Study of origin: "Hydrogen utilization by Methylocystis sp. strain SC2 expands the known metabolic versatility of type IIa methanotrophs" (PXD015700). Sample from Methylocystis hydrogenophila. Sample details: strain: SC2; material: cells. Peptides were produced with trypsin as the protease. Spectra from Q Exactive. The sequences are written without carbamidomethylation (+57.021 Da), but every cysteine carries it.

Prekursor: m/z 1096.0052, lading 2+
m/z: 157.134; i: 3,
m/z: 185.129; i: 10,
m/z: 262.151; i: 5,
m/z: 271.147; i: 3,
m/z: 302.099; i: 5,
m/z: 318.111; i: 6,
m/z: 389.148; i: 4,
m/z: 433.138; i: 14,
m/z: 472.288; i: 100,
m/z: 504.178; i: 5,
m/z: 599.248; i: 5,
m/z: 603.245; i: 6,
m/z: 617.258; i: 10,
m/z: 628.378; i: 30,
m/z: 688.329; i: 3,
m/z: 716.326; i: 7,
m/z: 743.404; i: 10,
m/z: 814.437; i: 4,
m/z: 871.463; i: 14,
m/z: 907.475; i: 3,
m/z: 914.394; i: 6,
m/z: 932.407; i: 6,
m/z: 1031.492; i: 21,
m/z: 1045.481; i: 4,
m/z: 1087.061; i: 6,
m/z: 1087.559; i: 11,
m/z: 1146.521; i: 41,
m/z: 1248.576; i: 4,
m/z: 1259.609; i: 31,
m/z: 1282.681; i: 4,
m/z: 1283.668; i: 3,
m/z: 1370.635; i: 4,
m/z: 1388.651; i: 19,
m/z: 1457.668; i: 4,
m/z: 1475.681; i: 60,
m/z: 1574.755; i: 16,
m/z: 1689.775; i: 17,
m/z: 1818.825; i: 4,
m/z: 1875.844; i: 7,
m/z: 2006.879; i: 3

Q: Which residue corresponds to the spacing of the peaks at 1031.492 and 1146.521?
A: The observed gap, 115.029, agrees with the residue mass of aspartate (D), 115.027.

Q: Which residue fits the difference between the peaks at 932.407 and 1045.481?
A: The observed gap, 113.074, agrees with the residue mass of leucine or isoleucine (L/I), 113.084.

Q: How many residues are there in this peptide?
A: Residues: 21.

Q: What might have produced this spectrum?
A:
1. IAMGEDVSEIDCGADGVPLRS, probability 0.99

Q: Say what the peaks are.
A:
| m/z | ion |
|---|---|
| 472.288 | y(4) |
| 1475.681 | y(14) |
| 1146.521 | y(11) |
| 1259.609 | y(12) |
| 628.378 | y(6) |
| 1031.492 | y(10) |
| 1388.651 | y(13) |
| 1689.775 | y(16) |
| 1574.755 | y(15) |
| 433.138 | internal MGED |
| 871.463 | y(9) |
| 185.129 | b(2) |
| 617.258 | b(6) |
| 743.404 | y(7) |
| 1875.844 | y(18) |
| 716.326 | b(7) |
| 932.407 | b(9) |
| 318.111 | internal MGE |
| 914.394 | b(9)-H2O |
| 302.099 | internal GED |
| 262.151 | y(2) |
| 599.248 | b(6)-H2O |
| 1457.668 | y(14)-H2O |
| 389.148 | internal IDC |
| 1045.481 | b(10) |
| 1370.635 | y(13)-H2O |
| 1818.825 | y(17) |
| 814.437 | y(8) |
| 157.134 | a(2) |
| 688.329 | a(7) |
| 2006.879 | y(19) |

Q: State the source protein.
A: RHS repeat protein (F7D13_10830, A0ABX6EI74, Methylocystis rosea), residues 85 to 105; number of other genes with the same peptide: 1.

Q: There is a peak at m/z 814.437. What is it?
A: Ion y(8) is the peak at m/z 814.437: the last 8 residues (ADGVPLRS), charge 1+.